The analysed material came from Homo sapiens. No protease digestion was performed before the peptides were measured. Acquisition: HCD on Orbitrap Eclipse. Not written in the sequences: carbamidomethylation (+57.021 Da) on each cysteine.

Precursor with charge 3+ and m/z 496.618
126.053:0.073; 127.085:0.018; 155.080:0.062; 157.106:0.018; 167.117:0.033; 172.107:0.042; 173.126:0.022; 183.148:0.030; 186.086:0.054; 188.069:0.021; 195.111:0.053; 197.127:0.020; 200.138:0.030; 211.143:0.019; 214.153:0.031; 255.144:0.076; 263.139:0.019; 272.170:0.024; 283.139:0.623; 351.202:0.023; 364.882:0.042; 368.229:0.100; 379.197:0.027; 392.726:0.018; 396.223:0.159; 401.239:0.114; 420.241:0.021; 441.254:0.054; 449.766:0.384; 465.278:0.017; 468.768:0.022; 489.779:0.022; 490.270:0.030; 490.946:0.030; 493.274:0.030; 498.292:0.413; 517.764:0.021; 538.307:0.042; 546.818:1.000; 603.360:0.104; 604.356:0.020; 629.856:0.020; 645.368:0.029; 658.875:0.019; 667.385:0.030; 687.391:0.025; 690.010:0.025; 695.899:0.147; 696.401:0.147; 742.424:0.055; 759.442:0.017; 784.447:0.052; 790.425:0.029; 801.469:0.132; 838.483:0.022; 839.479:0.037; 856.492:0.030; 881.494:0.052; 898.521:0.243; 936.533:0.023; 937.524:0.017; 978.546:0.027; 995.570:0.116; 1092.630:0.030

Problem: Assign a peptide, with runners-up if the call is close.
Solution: PGQLPPPPLYRPR
Match probability: 0.99

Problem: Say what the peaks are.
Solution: 127.09 a2 | 155.08 b2 | 157.11 y1-H2O | 167.12 internal-PP-CO | 183.15 internal-LP-CO | 186.09 internal-GQ | 195.11 internal-PP | 211.14 internal-LP | 255.14 a3 | 272.17 y2 | 283.14 b3 | 368.23 a4 | 379.20 b4-NH3 | 392.73 y6-NH3²⁺ | 396.22 b4 | 401.24 y6²⁺ | 441.25 y7-NH3²⁺ | 449.77 y7²⁺ | 465.28 a5 | 489.78 y8-NH3²⁺ | 490.95 precursor-NH3³⁺ | 493.27 b5 | 498.29 y8²⁺ | 538.31 y9-NH3²⁺ | 546.82 y9²⁺ | 603.36 y10²⁺ | 658.88 y11-NH3²⁺ | 667.39 y11²⁺ | 695.90 y12²⁺ | 696.40 y12²⁺ 13C | 801.47 y6 | 881.49 y7-NH3 | 898.52 y7 | 978.55 y8-NH3 | 995.57 y8 | 1092.63 y9

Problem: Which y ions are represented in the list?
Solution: y2, y6, y7, y8, y9, y10, y11 and y12.